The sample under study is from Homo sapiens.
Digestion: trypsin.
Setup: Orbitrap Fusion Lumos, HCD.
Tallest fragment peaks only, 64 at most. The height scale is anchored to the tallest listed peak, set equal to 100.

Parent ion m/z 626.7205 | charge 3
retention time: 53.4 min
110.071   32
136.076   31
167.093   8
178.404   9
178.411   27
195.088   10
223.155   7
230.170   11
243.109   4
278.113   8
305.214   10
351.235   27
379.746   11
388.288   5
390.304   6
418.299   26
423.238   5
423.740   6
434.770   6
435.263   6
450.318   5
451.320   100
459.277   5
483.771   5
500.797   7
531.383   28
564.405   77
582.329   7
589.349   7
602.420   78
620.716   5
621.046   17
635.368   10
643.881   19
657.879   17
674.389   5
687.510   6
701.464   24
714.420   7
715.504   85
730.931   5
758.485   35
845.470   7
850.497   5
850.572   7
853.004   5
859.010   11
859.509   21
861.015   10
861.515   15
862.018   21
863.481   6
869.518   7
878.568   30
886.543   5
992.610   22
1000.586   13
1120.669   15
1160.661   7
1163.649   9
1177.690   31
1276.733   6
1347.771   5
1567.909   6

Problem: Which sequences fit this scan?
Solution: [TMTpro]-LLALYNQGHIK[TMTpro]
How sure: 99%

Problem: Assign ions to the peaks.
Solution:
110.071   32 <Imm-H>
136.076   31 <Imm-Y>
167.093   8 <internal GH-28>
178.404   9 <?>
178.411   27 <?>
195.088   10 <internal GH>
223.155   7 <?>
230.170   11 <?>
243.109   4 <internal NQ>
278.113   8 <internal YN>
305.214   10 <tag ion>
351.235   27 <y3^2>
379.746   11 <y4^2>
388.288   5 <?>
390.304   6 <a1>
418.299   26 <b1>
423.238   5 <?>
423.740   6 <?>
434.770   6 <?>
435.263   6 <y5-17^2>
450.318   5 <?>
451.320   100 <y1>
459.277   5 <?>
483.771   5 <?>
500.797   7 <y6^2>
531.383   28 <b2>
564.405   77 <y2>
582.329   7 <y7^2>
589.349   7 <?>
602.420   78 <b3>
620.716   5 <precursor-18^3>
621.046   17 <precursor-17^3>
635.368   10 <?>
643.881   19 <?>
657.879   17 <b9^2>
674.389   5 <y9^2>
687.510   6 <a4>
701.464   24 <y3>
714.420   7 <b10^2>
715.504   85 <b4>
730.931   5 <y10^2>
758.485   35 <y4>
845.470   7 <?>
850.497   5 <?>
850.572   7 <a5>
853.004   5 <?>
859.010   11 <?>
859.509   21 <?>
861.015   10 <?>
861.515   15 <?>
862.018   21 <?>
863.481   6 <?>
869.518   7 <y5-17>
878.568   30 <b5>
886.543   5 <y5>
992.610   22 <b6>
1000.586   13 <y6>
1120.669   15 <b7>
1160.661   7 <b8-17>
1163.649   9 <y7>
1177.690   31 <b8>
1276.733   6 <y8>
1347.771   5 <y9>
1567.909   6 <?>